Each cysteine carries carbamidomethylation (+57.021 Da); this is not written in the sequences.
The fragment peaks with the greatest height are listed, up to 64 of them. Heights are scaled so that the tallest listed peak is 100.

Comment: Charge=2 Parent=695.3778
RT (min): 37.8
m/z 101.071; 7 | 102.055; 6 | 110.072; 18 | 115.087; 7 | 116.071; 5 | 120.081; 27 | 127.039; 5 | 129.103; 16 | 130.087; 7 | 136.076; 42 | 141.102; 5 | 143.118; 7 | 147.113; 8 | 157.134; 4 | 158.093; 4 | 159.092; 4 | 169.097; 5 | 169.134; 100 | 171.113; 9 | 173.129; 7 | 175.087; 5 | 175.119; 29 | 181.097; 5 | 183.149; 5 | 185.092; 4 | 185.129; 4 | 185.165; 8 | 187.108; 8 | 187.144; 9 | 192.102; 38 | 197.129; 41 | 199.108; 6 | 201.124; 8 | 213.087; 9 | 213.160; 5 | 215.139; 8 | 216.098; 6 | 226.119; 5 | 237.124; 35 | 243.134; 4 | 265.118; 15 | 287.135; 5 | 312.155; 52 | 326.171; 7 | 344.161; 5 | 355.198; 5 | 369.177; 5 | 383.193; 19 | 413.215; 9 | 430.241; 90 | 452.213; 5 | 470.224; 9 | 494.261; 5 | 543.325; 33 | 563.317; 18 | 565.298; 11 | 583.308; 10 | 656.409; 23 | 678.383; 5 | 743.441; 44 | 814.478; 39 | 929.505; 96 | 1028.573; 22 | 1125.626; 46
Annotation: 175.119 y1+ +R, 430.241 y4+ +PTG, 543.325 y5+ +I, 656.409 y6+ +L, 743.441 y7+ +S, 814.478 y8+ +A, 929.505 y9+ +D, 1028.573 y10+ +V, 1125.626 y11+ +P, 563.317 y11++, 265.118 b2+ +YT, 158.093 y1-NH3+, 413.215 y4-NH3+, 344.161 b3-H2O+, 237.124 a2+, 169.134 int. PV-CO, 171.113 int. TP-CO, 173.129 int. SL-CO, 181.097 int. TP-H2O, 197.129 int. PV, 199.108 int. TP, 201.124 int. SL, 312.155 int. PVD, 383.193 int. PVDA, 470.224 int. PVDAS, 583.308 int. PVDASL, 136.076 Y immonium
Putative peptide: YTPVDASLIPTGR
Estimated probability: 0.99
Elemental formula: C62H100N16O20
Monoisotopic mass: 1388.7300 Da
Precursor error: +8.0 ppm
Bond coverage: 9 of 12
Source protein: Aldose 1-epimerase (CFC21_101618, A0A9R1N496)
Protein positions: 224-236
Protein's organism: Triticum aestivum
Neutral mass: 1388.741 Da

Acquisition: Digestion: trypsin. Run on Q Exactive HF, fragmented with HCD.